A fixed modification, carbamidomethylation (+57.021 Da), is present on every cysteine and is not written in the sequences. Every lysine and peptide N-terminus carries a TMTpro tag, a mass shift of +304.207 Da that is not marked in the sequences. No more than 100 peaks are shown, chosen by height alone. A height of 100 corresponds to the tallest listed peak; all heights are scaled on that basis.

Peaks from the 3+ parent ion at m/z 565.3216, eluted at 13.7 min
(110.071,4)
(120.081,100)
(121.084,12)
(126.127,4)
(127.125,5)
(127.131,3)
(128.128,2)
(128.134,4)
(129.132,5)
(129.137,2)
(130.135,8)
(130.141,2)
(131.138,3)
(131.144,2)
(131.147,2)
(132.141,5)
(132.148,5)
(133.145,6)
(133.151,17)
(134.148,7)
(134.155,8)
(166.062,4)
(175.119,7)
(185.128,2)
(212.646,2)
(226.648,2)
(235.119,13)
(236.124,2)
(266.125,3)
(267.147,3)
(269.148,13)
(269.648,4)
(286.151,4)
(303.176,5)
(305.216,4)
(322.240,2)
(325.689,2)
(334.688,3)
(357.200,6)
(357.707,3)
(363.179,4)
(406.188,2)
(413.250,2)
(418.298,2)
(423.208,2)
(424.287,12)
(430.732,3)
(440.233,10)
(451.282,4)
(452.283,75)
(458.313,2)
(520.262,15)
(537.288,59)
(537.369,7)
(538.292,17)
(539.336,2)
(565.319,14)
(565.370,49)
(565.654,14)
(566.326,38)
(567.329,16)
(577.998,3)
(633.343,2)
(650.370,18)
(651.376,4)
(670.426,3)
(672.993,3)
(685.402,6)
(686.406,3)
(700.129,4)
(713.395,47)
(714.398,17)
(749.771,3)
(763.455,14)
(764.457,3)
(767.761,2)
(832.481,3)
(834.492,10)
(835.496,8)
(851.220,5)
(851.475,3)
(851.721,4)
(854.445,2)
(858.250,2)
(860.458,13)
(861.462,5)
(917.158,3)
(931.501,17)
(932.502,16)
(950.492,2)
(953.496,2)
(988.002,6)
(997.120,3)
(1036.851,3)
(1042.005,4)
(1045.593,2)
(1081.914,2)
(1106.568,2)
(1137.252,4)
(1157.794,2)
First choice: FNFFALLPHQR (confident)
PTMs: only the fixed ones; Elemental formula: C76[13C]7H121N19[15N]2O17; Bonds covered: 9 of 10; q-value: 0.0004; Organism: Homo sapiens; Measured neutral mass: 1692.943 Da
Annotated peaks: 175.12: y1 | 303.18: y2 | 440.23: y3 | 537.29: y4 | 269.15: y4++ | 650.37: y5 | 325.69: y5++ | 763.46: y6 | 834.49: y7 | 452.28: b1 | 713.40: b3 | 860.46: b4 | 931.50: b5 | 286.15: y2-NH3 | 423.21: y3-NH3 | 520.26: y4-NH3 | 633.34: y5-NH3 | 424.29: a1 | 685.40: a3 | 565.32: precursor+++ | 185.13: internal-AL | 235.12: internal-PH | 266.13: internal-HQ | 363.18: internal-PHQ | 110.07: imm H | 120.08: imm F | 305.22: tag ion | 126.13: tag reporter | 127.13: tag reporter | 127.13: tag reporter | 128.13: tag reporter | 128.13: tag reporter | 129.13: tag reporter | 129.14: tag reporter | 130.14: tag reporter | 130.14: tag reporter | 131.14: tag reporter | 131.14: tag reporter | 131.15: tag reporter | 132.14: tag reporter | 132.15: tag reporter | 133.15: tag reporter | 133.15: tag reporter | 134.15: tag reporter | 134.16: tag reporter | 121.08: imm F 13C | 236.12: internal-PH 13C | 269.65: y4++ 13C | 538.29: y4 13C | 565.65: precursor+++ 13C | 651.38: y5 13C | 686.41: a3 13C | 714.40: b3 13C | 764.46: y6 13C | 835.50: y7 13C | 861.46: b4 13C | 932.50: b5 13C

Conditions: Material from Homo sapiens was analysed. Sample conditions: run type: fraction series; material: spinal cord tissue; extract: high-pH reversed-phase peptide fraction; fraction: 60. Enzyme used for proteolysis: trypsin. Precursors were fragmented using HCD; instrument: Orbitrap Astral.